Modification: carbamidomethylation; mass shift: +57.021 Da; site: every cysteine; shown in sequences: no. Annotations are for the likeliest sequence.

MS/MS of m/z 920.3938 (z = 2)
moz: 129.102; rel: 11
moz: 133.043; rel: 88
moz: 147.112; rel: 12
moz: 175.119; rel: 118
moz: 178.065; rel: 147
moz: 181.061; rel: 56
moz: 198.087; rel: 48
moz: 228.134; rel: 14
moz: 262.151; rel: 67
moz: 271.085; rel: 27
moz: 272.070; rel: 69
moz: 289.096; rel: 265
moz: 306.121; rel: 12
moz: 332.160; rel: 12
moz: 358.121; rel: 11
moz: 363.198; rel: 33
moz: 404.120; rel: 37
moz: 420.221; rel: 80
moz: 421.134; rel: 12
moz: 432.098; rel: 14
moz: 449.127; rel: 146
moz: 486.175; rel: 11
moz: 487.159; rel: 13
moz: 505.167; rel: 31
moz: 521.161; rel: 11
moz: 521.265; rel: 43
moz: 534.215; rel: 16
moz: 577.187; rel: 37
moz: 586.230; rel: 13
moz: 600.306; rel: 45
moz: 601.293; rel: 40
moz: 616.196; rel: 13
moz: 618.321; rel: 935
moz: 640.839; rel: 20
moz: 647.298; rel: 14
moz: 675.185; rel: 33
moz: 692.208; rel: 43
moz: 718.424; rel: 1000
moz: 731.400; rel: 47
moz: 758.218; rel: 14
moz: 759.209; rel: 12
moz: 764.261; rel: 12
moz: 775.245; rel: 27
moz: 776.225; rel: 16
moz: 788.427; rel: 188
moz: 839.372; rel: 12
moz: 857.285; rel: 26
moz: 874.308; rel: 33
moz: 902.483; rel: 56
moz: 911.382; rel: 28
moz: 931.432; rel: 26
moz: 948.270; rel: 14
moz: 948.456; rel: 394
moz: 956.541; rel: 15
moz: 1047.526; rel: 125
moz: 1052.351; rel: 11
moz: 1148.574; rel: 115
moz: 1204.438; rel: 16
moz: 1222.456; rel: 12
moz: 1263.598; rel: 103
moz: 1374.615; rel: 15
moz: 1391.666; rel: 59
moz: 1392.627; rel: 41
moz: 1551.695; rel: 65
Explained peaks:
m/z 175.119: y1
m/z 262.151: y2
m/z 363.198: y3
m/z 420.221: y4
m/z 521.265: y5
m/z 618.321: y6
m/z 731.400: y7
m/z 788.427: y8
m/z 948.456: y9
m/z 1047.526: y10
m/z 1148.574: y11
m/z 1263.598: y12
m/z 1391.666: y13
m/z 1551.695: y14
m/z 289.096: b2
m/z 449.127: b3
m/z 577.187: b4
m/z 692.208: b5
m/z 1052.351: b8
m/z 1222.456: b10
m/z 600.306: y6-H2O
m/z 601.293: y6-NH3
m/z 931.432: y9-NH3
m/z 271.085: b2-H2O
m/z 272.070: b2-NH3
m/z 432.098: b3-NH3
m/z 675.185: b5-NH3
m/z 775.245: b6-H2O
m/z 776.225: b6-NH3
m/z 133.043: a1
m/z 421.134: a3
m/z 911.382: parent-H2O^2
m/z 404.120: internal CQD
What it could be:
1. CQCQDTVCGLPTGTSR (99%)
Modifications: only the fixed ones | Precursor mass error: +1.1 ppm | Matched intensity: 66% | Protein match: Mucin-2 (MUC2, Q02817) | Protein positions: 5262-5277 | Order not shown by the fragments: C1-Q2

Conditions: Sampled organism(s): Homo sapiens. Experimental condition: material: colorectal tissue, microdissected cells (FFPE); clinical group: adenoma. The fragmentation method was HCD.